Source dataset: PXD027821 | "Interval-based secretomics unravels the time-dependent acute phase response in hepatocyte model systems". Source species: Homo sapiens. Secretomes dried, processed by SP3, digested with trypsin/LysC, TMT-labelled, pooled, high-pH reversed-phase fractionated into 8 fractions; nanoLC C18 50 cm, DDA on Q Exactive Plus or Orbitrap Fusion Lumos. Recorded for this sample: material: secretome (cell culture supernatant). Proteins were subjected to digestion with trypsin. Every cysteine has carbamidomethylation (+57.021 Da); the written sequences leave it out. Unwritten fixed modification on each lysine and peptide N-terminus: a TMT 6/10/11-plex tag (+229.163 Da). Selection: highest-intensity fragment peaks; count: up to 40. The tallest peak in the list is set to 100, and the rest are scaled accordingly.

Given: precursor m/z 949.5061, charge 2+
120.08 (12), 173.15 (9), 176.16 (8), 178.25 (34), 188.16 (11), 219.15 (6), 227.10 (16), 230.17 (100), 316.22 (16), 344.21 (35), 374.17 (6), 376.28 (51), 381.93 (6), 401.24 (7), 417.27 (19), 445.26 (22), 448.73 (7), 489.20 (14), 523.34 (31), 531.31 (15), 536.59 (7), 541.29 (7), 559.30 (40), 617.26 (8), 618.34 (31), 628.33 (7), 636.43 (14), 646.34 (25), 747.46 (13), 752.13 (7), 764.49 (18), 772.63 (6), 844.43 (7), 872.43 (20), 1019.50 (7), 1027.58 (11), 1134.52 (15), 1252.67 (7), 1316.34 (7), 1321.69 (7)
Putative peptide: NTNSPEFDQLFK
How sure: 99%
Mods: only the fixed ones
Elemental formula: C80[13C]8H134N18[15N]2O26
Mass error: -0.6 ppm
Cleavages seen: 10 of 11
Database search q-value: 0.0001
Organism: Homo sapiens
Observed mass: 1896.998 Da
Ion assignments:
  376.28 y1
  523.34 y2
  636.43 y3
  764.49 y4
  1252.67 y8
  344.21 b1
  445.26 b2
  559.30 b3
  646.34 b4
  872.43 b6
  1019.50 b7
  1134.52 b8
  747.46 y4-NH3
  1321.69 y9-H2O
  541.29 b3-H2O
  628.33 b4-H2O
  316.22 a1
  417.27 a2
  531.31 a3
  618.34 a4
  227.10 int(PE)
  374.17 int(PEF)
  489.20 int(PEFD)
  617.26 int(PEFDQ)
  120.08 Imm-F
  230.17 tag ion